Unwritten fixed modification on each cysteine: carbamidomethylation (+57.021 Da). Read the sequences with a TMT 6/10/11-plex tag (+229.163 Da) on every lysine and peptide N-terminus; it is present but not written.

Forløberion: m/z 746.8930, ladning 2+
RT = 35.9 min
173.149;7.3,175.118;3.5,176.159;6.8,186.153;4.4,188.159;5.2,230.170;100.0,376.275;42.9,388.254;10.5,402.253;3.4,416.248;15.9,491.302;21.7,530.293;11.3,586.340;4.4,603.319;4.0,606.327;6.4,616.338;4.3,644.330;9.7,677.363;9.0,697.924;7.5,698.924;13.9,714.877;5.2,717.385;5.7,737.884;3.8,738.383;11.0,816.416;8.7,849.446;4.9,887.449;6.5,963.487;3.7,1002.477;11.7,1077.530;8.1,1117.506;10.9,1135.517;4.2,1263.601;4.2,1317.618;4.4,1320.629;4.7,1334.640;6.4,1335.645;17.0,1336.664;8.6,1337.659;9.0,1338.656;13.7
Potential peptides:
- WNNTAADDK [99%]
Theoretical neutral mass: 1491.7724 Da | Precursor mass error: -0.6 ppm | Intensity explained: 68% | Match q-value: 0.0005 | Order not fixed by the main ion series: T4-A5
Annotation: [(376.275, "y1"), (491.302, "y2"), (606.327, "y3"), (677.363, "y4"), (849.446, "y6"), (963.487, "y7"), (1077.530, "y8"), (416.248, "b1"), (530.293, "b2"), (644.330, "b3"), (816.416, "b5"), (887.449, "b6"), (1002.477, "b7"), (1117.506, "b8"), (388.254, "a1"), (616.338, "a3"), (737.884, "parent-H2O++"), (738.383, "parent-NH3++"), (230.170, "cleaved tag")]

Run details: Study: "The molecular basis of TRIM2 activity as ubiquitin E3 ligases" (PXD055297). Species in the dataset: Homo sapiens and Mus musculus. The sample: method: TMT isobaric labelling, high pH reversed-phase fractionation, nanoLC-MS/MS DDA; fraction: fraction 11. Proteolysis was carried out with trypsin. Ion dissociation was performed by HCD.